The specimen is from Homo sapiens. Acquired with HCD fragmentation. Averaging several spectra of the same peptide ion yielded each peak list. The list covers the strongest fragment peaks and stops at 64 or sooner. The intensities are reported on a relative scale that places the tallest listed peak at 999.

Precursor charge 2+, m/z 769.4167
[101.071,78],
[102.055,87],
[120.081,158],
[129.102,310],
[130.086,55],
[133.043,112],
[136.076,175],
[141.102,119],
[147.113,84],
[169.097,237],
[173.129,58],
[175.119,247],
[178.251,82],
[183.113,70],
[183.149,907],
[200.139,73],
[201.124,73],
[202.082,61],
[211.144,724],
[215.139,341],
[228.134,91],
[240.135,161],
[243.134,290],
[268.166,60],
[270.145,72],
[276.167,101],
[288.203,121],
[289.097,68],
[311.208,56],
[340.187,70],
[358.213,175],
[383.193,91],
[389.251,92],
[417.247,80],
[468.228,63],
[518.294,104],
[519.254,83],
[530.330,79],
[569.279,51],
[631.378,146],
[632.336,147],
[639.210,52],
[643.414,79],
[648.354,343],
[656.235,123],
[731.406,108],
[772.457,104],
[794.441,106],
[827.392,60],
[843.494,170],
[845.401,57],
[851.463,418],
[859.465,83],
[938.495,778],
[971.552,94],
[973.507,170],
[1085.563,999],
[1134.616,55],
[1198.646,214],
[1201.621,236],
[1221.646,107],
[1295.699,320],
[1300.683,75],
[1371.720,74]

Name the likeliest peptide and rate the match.
#1 LEPLFSGYIETLR [near certain, 99%]

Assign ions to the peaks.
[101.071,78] ?,
[102.055,87] immonium E,
[120.081,158] immonium F,
[129.102,310] ?,
[130.086,55] ?,
[133.043,112] ?,
[136.076,175] immonium Y,
[141.102,119] ?,
[147.113,84] ?,
[169.097,237] ?,
[173.129,58] ?,
[175.119,247] y_1,
[178.251,82] ?,
[183.113,70] ?,
[183.149,907] internal PL-CO,
[200.139,73] ?,
[201.124,73] ?,
[202.082,61] ?,
[211.144,724] internal PL,
[215.139,341] a_2,
[228.134,91] ?,
[240.135,161] ?,
[243.134,290] b_2,
[268.166,60] ?,
[270.145,72] ?,
[276.167,101] ?,
[288.203,121] y_2,
[289.097,68] ?,
[311.208,56] ?,
[340.187,70] b_3,
[358.213,175] internal PLF,
[383.193,91] ?,
[389.251,92] y_3,
[417.247,80] ?,
[468.228,63] ?,
[518.294,104] y_4,
[519.254,83] ?,
[530.330,79] ?,
[569.279,51] ?,
[631.378,146] y_5,
[632.336,147] ?,
[639.210,52] ?,
[643.414,79] ?,
[648.354,343] y_11(2+),
[656.235,123] ?,
[731.406,108] ?,
[772.457,104] ?,
[794.441,106] y_6,
[827.392,60] ?,
[843.494,170] ?,
[845.401,57] ?,
[851.463,418] y_7,
[859.465,83] ?,
[938.495,778] y_8,
[971.552,94] ?,
[973.507,170] ?,
[1085.563,999] y_9,
[1134.616,55] ?,
[1198.646,214] y_10,
[1201.621,236] ?,
[1221.646,107] ?,
[1295.699,320] y_11,
[1300.683,75] ?,
[1371.720,74] ?